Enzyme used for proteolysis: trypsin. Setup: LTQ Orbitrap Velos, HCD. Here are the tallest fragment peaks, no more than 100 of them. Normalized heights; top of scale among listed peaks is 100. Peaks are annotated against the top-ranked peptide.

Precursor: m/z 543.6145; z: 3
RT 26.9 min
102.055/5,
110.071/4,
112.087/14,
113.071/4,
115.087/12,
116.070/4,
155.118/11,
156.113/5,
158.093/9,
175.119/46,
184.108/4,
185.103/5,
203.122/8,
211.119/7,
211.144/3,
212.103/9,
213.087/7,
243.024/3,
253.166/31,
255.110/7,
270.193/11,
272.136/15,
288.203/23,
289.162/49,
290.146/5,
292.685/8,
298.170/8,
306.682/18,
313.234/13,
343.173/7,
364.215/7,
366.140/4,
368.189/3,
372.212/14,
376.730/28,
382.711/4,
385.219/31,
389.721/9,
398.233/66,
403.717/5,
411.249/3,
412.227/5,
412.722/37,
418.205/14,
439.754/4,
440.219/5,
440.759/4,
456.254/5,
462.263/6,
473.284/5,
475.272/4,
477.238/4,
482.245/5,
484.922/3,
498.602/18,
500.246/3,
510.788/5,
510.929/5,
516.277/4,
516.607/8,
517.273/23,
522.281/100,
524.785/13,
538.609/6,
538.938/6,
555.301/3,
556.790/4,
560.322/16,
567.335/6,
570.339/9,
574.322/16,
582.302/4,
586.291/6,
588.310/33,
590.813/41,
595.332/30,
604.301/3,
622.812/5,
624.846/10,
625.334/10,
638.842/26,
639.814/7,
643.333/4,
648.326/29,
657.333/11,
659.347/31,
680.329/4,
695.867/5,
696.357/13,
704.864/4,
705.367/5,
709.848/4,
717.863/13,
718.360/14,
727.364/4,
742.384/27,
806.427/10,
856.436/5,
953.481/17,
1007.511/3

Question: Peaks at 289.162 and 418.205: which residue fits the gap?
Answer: Between the peaks lies a gap of 129.043, matching glutamate (E), for which the residue mass is 129.043.

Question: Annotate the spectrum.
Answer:
| m/z | ion |
|---|---|
| 102.055 | imm(E) |
| 112.087 | imm(R-NH3) |
| 158.093 | y_1-NH3 |
| 175.119 | y_1 |
| 184.108 | b_3-H2O++ |
| 253.166 | b_2-NH3 |
| 270.193 | b_2 |
| 272.136 | y_2-NH3 |
| 289.162 | y_2 |
| 298.170 | b_5-NH3++ |
| 306.682 | b_5++ |
| 343.173 | int(RDA) |
| 368.189 | b_3-NH3 |
| 385.219 | b_3 |
| 403.717 | b_7-NH3++ |
| 412.227 | b_7++ |
| 418.205 | y_3 |
| 456.254 | b_4 |
| 477.238 | b_8-NH3++ |
| 500.246 | y_4-NH3 |
| 517.273 | y_4 |
| 522.281 | precursor-CH4SO+++ |
| 556.790 | b_10++ |
| 588.310 | y_5 |
| 590.813 | y_11-CH4SO++ |
| 595.332 | b_5-NH3 |
| 622.812 | y_11++ |
| 648.326 | y_12-CH4SO++ |
| 659.347 | y_6 |
| 680.329 | y_12++ |
| 742.384 | y_7-CH4SO |
| 806.427 | b_7-NH3 |
| 953.481 | y_9-CH4SO |

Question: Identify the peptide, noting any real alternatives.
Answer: LRDARPNM(ox)AAVENR
Confidence in the match: very high

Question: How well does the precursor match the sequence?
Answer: Calculated m/z: 543.6144; error: +0.2 ppm.